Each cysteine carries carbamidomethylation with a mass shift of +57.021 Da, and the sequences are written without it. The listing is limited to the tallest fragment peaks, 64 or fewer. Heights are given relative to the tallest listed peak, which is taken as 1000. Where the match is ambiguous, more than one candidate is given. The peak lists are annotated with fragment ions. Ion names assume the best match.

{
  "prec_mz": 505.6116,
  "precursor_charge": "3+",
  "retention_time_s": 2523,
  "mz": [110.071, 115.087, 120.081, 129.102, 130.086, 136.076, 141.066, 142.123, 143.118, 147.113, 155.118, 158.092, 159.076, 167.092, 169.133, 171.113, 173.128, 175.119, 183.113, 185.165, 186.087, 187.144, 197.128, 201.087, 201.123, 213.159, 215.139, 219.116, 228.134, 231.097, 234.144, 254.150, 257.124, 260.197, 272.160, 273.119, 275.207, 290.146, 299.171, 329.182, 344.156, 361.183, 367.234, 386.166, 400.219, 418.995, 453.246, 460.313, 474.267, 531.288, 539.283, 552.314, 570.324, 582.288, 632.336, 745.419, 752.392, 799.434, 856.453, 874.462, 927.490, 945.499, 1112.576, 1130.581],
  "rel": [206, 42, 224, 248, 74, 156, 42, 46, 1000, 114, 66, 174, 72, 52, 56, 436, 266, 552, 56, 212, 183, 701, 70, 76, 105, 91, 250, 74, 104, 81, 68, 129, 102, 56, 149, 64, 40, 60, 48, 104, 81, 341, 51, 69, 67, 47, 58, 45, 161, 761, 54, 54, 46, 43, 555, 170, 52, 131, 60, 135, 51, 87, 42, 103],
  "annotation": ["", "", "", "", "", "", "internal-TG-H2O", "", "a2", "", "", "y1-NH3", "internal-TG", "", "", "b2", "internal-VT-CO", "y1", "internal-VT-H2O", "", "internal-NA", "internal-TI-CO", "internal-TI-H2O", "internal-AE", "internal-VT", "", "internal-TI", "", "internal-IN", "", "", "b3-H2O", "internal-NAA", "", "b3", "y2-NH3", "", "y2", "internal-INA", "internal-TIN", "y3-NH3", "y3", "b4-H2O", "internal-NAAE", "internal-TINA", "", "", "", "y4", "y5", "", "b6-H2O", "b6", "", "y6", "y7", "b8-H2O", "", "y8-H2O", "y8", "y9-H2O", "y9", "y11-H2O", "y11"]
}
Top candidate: AVTINAAELTGIADR, 99%
PTMs: none; Mass error: +1.9 ppm; Bond coverage: 12 of 14; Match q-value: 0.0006; Source protein: Amidohydrolase (Cthe_1777, A3DGB9); Residues whose order the peaks leave open: A1-V2, N5-A6

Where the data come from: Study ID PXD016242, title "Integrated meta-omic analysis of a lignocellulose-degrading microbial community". Sample details: organism: SEM1b microbial consortium (Ruminiclostridium thermocellum, Coprothermobacter proteolyticus, Methanothermobacter thermautotrophicus and others); material: cells from culture; medium: spruce cellulose medium; time: 23 h. Peptides were generated by digestion with trypsin. Instrument: Q Exactive; fragmentation: HCD.